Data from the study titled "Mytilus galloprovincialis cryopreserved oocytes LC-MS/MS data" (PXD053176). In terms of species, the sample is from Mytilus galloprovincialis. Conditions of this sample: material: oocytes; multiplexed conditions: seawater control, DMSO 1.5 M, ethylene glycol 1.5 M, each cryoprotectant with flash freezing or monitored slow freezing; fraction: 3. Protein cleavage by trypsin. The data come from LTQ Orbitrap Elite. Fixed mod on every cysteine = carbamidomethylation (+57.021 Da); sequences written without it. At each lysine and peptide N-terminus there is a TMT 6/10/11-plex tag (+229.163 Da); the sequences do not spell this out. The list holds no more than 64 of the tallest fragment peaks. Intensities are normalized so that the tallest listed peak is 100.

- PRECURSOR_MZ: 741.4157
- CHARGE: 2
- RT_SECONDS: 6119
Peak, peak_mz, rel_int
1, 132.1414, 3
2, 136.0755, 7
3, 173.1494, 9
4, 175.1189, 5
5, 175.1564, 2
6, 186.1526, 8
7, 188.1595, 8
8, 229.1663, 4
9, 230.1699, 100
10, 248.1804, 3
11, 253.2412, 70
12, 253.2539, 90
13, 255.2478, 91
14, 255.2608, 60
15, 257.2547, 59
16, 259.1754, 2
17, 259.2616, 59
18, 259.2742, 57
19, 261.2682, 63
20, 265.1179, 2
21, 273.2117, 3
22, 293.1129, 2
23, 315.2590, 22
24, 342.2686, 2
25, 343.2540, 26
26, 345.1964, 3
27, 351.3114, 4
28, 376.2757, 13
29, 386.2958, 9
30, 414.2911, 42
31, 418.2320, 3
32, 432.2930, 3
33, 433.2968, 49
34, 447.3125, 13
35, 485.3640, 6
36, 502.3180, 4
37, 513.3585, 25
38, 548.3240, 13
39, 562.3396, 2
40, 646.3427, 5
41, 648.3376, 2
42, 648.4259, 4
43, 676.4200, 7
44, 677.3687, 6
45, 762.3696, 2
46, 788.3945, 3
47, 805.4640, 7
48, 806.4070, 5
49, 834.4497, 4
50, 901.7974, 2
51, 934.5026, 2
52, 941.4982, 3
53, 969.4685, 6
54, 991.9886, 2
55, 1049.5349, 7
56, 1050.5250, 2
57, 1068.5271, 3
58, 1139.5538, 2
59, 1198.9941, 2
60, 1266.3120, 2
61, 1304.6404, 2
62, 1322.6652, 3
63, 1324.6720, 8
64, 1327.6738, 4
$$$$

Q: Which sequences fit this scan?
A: LAVYEEN(+0.98)GK
Confidence in the match: firm, 99%
Alternative assignments: none

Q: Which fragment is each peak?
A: 136.0755 Y immonium | 230.1699 intact tag | 315.2590 a1 | 343.2540 b1 | 376.2757 y1 | 386.2958 a2 | 414.2911 b2 | 433.2968 y2 | 485.3640 a3 | 513.3585 b3 | 548.3240 y3 | 648.4259 a4 | 676.4200 b4 | 677.3687 y4 | 788.3945 y5-H2O | 805.4640 b5 | 806.4070 y5 | 934.5026 b6 | 969.4685 y6 | 1049.5349 b7 | 1050.5250 y7-H2O

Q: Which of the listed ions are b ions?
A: b1, b2, b3, b4, b5, b6 and b7.

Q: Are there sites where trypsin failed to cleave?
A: None were missed.